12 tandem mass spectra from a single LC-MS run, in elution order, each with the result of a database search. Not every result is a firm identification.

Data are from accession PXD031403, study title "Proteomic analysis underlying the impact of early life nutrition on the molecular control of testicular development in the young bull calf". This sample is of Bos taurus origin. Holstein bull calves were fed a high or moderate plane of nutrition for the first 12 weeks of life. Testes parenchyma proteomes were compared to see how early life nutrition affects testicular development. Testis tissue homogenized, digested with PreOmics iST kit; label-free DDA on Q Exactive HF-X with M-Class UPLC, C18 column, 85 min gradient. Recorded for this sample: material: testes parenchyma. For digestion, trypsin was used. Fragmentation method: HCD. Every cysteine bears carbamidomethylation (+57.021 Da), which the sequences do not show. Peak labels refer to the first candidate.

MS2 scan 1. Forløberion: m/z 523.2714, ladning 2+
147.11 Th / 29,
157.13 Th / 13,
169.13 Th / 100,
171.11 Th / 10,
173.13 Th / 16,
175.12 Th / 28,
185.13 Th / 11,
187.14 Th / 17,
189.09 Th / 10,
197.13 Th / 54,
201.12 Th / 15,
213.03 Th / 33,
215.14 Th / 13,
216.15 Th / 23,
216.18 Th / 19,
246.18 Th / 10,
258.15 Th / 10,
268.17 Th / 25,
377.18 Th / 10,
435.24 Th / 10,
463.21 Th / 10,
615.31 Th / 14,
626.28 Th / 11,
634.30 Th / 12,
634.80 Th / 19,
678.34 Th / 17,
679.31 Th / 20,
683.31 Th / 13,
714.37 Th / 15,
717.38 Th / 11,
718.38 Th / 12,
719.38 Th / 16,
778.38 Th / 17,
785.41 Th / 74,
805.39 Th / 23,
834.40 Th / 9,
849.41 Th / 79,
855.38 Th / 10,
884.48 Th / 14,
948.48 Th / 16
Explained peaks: 169.13 a2; 171.11 int. VA; 175.12 y1; 197.13 b2; 268.17 b3; 435.24 y3; 615.31 y5-CH4SO; 679.31 y5; 714.37 y6-CH4SO; 778.38 y6; 785.41 y7-CH4SO; 849.41 y7; 884.48 y8-CH4SO; 948.48 y8
Top candidate: PVAVEDIM(ox)R [99%]
Share of listed intensity explained: 55%
Observed mass: 1044.528 Da

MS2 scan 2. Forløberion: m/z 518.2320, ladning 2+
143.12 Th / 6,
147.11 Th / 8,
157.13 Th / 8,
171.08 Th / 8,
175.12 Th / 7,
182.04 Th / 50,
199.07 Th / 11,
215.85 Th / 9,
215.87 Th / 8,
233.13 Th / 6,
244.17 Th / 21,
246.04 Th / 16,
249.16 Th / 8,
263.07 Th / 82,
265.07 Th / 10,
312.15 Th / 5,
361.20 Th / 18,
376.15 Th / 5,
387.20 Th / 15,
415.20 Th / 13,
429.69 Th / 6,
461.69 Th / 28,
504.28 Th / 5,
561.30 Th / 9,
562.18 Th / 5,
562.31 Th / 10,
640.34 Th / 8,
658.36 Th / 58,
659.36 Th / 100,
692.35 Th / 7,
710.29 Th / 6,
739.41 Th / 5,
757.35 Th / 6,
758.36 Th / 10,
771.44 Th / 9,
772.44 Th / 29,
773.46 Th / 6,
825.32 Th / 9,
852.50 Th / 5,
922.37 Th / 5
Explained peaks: 175.12 y1; 361.20 y2; 429.69 y7-CH4SO^2; 461.69 y7^2; 710.29 y5; 825.32 y6; 922.37 y7
Top candidate: LPDSM(ox)DWR [90%]
Share of listed intensity explained: 12%
Observed mass: 1034.449 Da

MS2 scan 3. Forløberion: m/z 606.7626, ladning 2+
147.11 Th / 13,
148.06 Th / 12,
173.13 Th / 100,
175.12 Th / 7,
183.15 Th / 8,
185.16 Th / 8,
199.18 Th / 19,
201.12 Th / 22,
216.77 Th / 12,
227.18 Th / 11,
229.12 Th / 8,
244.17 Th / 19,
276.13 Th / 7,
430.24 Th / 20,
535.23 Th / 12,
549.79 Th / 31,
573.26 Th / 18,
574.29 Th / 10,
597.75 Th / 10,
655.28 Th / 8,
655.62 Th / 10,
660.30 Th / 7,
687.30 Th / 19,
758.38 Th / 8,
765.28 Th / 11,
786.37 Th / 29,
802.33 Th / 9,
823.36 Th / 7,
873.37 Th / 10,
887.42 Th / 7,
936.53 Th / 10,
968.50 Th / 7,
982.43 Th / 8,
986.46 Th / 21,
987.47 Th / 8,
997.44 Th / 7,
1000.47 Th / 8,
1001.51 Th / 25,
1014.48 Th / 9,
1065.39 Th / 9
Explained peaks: 147.11 y1; 430.24 y3; 660.30 y5; 823.36 y6; 997.44 y8
Top candidate: QSSSYDDPWK [90%]
Share of listed intensity explained: 9%
Observed mass: 1211.511 Da
Likely also present: IILANDPDADR (2+), giving 175.12 y1; 227.18 b2; 573.26 y5; 802.33 y7; 873.37 y8; 986.46 y9

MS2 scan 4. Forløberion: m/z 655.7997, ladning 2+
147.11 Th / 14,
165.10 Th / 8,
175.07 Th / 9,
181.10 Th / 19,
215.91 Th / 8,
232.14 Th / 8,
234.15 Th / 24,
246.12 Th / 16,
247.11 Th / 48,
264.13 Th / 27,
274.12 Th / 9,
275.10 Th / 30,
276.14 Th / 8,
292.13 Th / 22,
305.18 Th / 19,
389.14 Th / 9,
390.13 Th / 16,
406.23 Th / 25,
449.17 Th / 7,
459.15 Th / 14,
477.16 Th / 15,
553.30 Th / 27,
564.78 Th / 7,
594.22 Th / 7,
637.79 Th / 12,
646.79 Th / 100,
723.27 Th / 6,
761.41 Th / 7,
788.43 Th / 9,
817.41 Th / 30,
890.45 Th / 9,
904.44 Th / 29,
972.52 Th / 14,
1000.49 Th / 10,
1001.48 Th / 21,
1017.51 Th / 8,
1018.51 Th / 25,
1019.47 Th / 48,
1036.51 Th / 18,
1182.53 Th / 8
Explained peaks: 147.11 y1; 234.15 y2; 264.13 a2; 274.12 b2-H2O; 275.10 b2-NH3; 292.13 b2; 305.18 y3; 389.14 b3-H2O; 390.13 b3-NH3; 406.23 y4; 477.16 b4-NH3; 553.30 y5; 646.79 prec-H2O^2; 817.41 y7; 904.44 y8; 1019.47 y9; 1182.53 y10
Top candidate: QYDSYTFTASK [99%]
Share of listed intensity explained: 60%
Observed mass: 1309.585 Da

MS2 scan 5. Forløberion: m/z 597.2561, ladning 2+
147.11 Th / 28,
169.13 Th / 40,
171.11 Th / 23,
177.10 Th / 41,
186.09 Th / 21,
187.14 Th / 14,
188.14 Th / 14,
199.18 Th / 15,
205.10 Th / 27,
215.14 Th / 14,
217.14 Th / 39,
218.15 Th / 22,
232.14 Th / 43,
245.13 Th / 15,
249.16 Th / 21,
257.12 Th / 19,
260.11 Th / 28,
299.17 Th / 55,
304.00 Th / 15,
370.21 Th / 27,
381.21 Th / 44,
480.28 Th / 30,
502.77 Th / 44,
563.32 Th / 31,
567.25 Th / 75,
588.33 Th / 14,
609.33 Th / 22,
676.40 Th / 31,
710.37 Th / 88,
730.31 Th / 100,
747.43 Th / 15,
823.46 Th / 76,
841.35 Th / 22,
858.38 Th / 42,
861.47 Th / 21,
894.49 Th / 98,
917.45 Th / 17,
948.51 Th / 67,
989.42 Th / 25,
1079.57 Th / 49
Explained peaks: 177.10 a2; 205.10 b2; 232.14 y2; 567.25 y5; 730.31 y6; 841.35 y7-NH3; 858.38 y7; 989.42 y8
Top candidate: GFMQYGYDGR [99%]
Share of listed intensity explained: 26%
Observed mass: 1192.498 Da
Likely also present: LGQALTEVYAK (2+), giving 147.11 y1; 171.11 b2; 218.15 y2; 299.17 b3; 370.21 b4; 381.21 y3; 480.28 y4; 609.33 y5; 710.37 y6; 823.46 y7; 894.49 y8; 1079.57 y10

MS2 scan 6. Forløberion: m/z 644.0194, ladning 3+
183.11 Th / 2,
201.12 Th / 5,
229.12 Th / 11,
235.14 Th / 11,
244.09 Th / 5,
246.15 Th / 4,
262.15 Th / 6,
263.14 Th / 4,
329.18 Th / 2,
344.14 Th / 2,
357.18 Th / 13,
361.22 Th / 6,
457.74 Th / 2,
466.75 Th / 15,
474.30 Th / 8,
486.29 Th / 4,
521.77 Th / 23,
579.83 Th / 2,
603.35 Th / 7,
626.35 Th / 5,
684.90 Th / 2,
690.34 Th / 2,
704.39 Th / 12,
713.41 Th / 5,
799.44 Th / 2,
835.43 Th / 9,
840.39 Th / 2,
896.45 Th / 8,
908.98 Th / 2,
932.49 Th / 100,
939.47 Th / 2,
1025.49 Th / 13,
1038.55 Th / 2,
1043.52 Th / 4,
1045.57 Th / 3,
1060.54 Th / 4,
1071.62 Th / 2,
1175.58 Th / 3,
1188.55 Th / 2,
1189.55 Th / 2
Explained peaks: 474.30 y4; 603.35 y5; 684.90 y12^2; 713.41 y13^2; 908.98 y17^2; 1071.62 y9
Top candidate: LGGNYGPTVLVQQEAQKK [90%]
Share of listed intensity explained: 8%
Observed mass: 1929.036 Da
Likely also present: LDQPMTEIVSR (2+), giving 229.12 b2; 262.15 y2; 357.18 b3; 361.22 y3; 704.39 y6; 835.43 y7; 932.49 y8; 1060.54 y9; 1175.58 y10

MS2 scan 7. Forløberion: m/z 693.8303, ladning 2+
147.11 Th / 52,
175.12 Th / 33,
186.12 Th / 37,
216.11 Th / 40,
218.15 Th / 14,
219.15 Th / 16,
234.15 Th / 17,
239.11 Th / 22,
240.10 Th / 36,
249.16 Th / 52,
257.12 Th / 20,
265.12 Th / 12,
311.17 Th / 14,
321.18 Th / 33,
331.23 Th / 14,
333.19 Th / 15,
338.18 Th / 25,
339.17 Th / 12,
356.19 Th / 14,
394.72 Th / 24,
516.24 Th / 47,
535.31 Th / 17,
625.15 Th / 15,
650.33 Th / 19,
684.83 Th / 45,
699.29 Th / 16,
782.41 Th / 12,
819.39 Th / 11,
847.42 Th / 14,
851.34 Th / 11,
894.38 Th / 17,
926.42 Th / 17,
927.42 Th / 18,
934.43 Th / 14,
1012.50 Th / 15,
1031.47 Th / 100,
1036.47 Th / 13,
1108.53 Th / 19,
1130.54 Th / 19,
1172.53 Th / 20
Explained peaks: 147.11 y1; 239.11 b2-H2O; 240.10 b2-NH3; 257.12 b2; 333.19 y2; 338.18 b3-H2O; 339.17 b3-NH3; 356.19 b3; 516.24 y8^2; 684.83 prec-H2O^2; 699.29 int. PDEDEI; 819.39 y6; 934.43 y7; 1031.47 y8; 1036.47 b9-H2O; 1130.54 y9
Top candidate: QQVPDEDEIWK [99%]
Share of listed intensity explained: 48%
Observed mass: 1385.646 Da

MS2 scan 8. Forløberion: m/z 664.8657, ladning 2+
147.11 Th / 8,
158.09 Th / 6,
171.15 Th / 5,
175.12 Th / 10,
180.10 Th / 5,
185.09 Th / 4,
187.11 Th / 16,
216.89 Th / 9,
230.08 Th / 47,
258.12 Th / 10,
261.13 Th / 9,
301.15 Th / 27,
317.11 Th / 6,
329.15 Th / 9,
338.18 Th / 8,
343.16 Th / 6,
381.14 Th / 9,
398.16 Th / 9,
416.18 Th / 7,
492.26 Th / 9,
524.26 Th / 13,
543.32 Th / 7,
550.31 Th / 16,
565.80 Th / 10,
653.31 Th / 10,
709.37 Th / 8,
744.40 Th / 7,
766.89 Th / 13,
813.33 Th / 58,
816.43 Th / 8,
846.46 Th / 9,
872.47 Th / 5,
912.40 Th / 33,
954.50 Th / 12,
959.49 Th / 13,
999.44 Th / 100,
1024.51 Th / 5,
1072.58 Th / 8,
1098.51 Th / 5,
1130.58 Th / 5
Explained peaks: 147.11 y1; 171.15 a2; 492.26 y9^2; 565.80 y10^2; 846.46 y8; 1130.58 y10
Top candidate: VVFHDVGVLTDK [90%]
Share of listed intensity explained: 8%
Observed mass: 1327.717 Da
Likely also present: GGDVSVCEWYR (2+), giving 175.12 y1; 230.08 b3; 329.15 b4; 338.18 y2; 416.18 b5; 524.26 y3; 813.33 y5; 912.40 y6; 999.44 y7; 1098.51 y8

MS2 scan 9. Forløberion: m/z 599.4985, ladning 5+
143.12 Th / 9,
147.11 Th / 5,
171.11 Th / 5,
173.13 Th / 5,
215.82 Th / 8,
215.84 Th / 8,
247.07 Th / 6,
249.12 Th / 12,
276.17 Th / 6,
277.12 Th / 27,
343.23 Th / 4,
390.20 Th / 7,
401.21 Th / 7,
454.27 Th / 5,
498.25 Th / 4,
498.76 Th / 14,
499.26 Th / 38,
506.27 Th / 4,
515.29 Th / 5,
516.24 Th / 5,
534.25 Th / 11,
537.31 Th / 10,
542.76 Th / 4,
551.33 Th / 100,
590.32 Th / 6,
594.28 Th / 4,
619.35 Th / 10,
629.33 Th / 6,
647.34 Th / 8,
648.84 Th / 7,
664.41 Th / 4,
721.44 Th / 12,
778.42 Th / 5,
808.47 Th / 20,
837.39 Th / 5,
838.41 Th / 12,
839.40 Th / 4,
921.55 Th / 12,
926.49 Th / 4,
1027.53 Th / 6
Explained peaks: 147.11 y1; 534.25 y9-NH3^2; 542.76 y9^2; 648.84 y11^2; 838.41 b8-H2O; 839.40 b8-NH3
Top candidate: QFAGPHFAAVNSNNEIIVTDFHNHSVK [60%] or something unlisted [40%]
Observed mass: 2992.456 Da

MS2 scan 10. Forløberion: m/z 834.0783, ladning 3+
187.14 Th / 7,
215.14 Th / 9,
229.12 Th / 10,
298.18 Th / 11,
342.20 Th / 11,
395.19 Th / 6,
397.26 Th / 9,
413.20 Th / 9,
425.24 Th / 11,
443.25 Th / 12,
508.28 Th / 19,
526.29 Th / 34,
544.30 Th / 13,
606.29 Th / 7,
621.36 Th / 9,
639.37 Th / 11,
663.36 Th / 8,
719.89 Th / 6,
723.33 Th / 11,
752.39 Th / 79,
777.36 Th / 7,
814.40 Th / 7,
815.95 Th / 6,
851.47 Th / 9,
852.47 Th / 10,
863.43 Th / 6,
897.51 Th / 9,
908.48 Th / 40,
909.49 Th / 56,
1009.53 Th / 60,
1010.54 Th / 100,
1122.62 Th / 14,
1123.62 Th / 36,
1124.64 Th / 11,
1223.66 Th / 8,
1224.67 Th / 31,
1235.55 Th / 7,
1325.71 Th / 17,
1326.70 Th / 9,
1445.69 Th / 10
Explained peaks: 723.33 y13^2; 777.36 y7; 814.40 b8; 909.49 b9-H2O; 1235.55 y11; 1445.69 y13
Top candidate: TQDGVALEIQPLNSQEGIDSEEK [60%] or something unlisted [40%]
Observed mass: 2499.213 Da

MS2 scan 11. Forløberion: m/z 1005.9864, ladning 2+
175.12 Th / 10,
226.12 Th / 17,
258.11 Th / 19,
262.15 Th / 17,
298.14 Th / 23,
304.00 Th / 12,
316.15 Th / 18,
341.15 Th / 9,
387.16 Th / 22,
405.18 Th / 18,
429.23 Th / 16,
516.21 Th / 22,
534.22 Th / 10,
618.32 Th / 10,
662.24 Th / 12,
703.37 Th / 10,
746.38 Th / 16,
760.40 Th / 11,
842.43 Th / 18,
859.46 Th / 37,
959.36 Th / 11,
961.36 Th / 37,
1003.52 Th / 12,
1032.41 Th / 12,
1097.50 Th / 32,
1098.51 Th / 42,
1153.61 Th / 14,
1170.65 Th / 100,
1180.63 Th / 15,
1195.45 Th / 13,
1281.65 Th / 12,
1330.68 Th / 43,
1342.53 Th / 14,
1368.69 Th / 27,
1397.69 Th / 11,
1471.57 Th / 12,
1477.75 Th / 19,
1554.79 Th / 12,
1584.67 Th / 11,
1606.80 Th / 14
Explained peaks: 175.12 y1; 258.11 int. QE; 262.15 y2; 298.14 int. LDS-H2O; 316.15 int. LDS; 387.16 b3-H2O; 405.18 b3; 516.21 b4-H2O; 534.22 b4; 618.32 y5; 746.38 y6; 842.43 y7-NH3; 859.46 y7; 1170.65 y10; 1330.68 y11; 1477.75 y12; 1606.80 y13
Top candidate: EFQEFCPTILQQLDSR [99%]
Share of listed intensity explained: 52%
Observed mass: 2009.958 Da

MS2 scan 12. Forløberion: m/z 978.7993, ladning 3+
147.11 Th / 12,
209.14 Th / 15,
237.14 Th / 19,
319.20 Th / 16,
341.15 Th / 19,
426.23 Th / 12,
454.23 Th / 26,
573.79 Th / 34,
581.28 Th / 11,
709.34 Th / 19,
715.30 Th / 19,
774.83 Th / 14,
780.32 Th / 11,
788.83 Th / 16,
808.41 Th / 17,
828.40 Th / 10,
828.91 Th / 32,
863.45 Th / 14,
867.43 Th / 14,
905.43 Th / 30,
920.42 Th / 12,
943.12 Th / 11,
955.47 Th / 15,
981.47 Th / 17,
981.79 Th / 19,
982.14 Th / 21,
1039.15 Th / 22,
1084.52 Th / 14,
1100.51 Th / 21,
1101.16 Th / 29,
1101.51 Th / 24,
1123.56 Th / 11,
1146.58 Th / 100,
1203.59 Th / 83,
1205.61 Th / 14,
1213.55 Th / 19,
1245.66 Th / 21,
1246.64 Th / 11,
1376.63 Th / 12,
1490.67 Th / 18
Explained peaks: 147.11 y1; 573.79 y10^2; 715.30 b13^2; 780.32 b14-NH3^2; 788.83 b14^2; 863.45 y8; 1146.58 y10; 1245.66 y11
Top candidate: AEGNGNM(ox)HITLCDFIVPWDTLSATQK [60%] or something unlisted [40%]
Observed mass: 2933.376 Da